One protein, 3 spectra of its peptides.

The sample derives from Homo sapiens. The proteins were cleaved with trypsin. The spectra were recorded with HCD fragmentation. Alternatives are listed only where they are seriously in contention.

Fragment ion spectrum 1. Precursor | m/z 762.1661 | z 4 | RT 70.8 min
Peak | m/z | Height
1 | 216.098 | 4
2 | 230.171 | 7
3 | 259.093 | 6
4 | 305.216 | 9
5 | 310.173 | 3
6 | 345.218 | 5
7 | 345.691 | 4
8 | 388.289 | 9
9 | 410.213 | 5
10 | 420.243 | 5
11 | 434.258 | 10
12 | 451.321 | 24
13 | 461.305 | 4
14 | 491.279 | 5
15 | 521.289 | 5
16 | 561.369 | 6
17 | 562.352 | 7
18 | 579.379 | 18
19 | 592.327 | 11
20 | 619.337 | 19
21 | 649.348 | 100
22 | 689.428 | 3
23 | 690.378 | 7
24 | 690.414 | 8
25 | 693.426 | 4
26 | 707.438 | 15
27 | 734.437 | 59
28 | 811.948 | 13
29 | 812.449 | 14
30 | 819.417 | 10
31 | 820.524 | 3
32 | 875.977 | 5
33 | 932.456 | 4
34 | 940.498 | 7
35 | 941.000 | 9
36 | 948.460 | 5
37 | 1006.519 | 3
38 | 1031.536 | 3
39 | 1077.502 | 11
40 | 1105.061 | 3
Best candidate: [+304.2071]-DAQAEEEIK[+304.2071]QEMNTLQQK[+304.2071]
Conf.: high
Lower-ranked matches: none in contention
Ion assignments: 305.22 -> cleaved tag | 420.24 -> b(1) | 451.32 -> y(1) | 491.28 -> b(2) | 561.37 -> y(2)-H2O | 562.35 -> y(2)-NH3 | 579.38 -> y(2) | 619.34 -> b(3) | 689.43 -> y(3)-H2O | 690.38 -> b(4) | 690.41 -> y(3)-NH3 | 707.44 -> y(3) | 811.95 -> b(9)++ | 812.45 -> b(9)++ 13C | 819.42 -> b(5) | 820.52 -> y(4) | 875.98 -> b(10)++ | 940.50 -> b(11)++ | 941.00 -> b(11)++ 13C | 948.46 -> b(6) | 1077.50 -> b(7) | 1105.06 -> b(14)-NH3++

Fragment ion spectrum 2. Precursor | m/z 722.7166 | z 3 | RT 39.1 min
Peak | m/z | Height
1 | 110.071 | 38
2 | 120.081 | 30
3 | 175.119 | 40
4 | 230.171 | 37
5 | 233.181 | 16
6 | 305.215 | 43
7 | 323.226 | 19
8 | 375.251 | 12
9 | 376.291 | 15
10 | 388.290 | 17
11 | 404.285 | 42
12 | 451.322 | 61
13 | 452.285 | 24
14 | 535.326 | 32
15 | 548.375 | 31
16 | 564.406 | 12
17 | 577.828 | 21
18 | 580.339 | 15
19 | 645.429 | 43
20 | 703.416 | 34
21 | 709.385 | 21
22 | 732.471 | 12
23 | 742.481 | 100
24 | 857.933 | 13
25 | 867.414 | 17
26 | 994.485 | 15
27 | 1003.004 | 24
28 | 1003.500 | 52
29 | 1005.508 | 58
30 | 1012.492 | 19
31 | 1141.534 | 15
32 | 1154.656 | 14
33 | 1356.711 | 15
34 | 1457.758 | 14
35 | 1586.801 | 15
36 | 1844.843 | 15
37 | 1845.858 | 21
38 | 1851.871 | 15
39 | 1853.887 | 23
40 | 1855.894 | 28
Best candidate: [+304.2071]-FQETSDEFEAARK[+304.2071]
Conf.: high
Lower-ranked matches: none in contention
Ion assignments: 120.08 -> imm F | 305.22 -> cleaved tag | 375.25 -> y(4)++ | 451.32 -> y(1) | 452.29 -> b(1) | 577.83 -> y(7)++ | 580.34 -> b(2) | 709.39 -> b(3) | 732.47 -> y(4)-NH3 | 857.93 -> y(12)++ | 994.49 -> b(6)-H2O | 1012.49 -> b(6) | 1141.53 -> b(7) | 1154.66 -> y(7) | 1356.71 -> y(9) | 1457.76 -> y(10) | 1586.80 -> y(11)

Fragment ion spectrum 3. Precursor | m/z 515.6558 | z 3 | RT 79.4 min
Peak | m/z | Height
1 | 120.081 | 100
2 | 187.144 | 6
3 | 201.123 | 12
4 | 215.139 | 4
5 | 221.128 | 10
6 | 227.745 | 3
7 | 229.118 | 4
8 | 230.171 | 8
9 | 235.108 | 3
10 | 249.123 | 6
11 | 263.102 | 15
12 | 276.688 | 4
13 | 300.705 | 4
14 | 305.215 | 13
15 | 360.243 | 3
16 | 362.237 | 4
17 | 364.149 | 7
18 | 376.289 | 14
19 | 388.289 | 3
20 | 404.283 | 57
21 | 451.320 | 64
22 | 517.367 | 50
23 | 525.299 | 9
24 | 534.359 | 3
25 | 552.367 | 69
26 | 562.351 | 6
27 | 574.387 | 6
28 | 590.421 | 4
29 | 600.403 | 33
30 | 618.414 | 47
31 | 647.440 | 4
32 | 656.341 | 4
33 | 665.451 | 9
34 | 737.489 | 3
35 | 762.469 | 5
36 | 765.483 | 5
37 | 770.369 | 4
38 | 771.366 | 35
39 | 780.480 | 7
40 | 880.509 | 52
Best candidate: [+304.2071]-VLTFDLTK[+304.2071]
Conf.: high
Lower-ranked matches: none in contention
Ion assignments: 120.08 -> imm F | 187.14 -> int(LT-CO) | 201.12 -> int(DL-CO) | 215.14 -> int(LT) | 221.13 -> int(TF-CO) | 229.12 -> int(DL) | 235.11 -> int(FD-CO) | 249.12 -> int(TF) | 263.10 -> int(FD) | 276.69 -> y(2)++ | 305.22 -> cleaved tag | 364.15 -> int(TFD) | 376.29 -> a(1) | 404.28 -> b(1) | 451.32 -> y(1) | 517.37 -> b(2) | 534.36 -> y(2)-H2O | 552.37 -> y(2) | 590.42 -> a(3) | 600.40 -> b(3)-H2O | 618.41 -> b(3) | 647.44 -> y(3)-H2O | 665.45 -> y(3) | 737.49 -> a(4) | 762.47 -> y(4)-H2O | 765.48 -> b(4) | 780.48 -> y(4) | 880.51 -> b(5)

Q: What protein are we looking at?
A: Structural maintenance of chromosomes protein 1A (SMC1A, Q14683).

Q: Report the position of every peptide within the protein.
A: DAQAEEEIKQEMNTLQQK (992-1009), FQETSDEFEAARK (1038-1050), VLTFDLTK (1215-1222).

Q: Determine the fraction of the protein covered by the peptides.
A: Residues covered: 39; residues in the protein: 1233; coverage: 3%.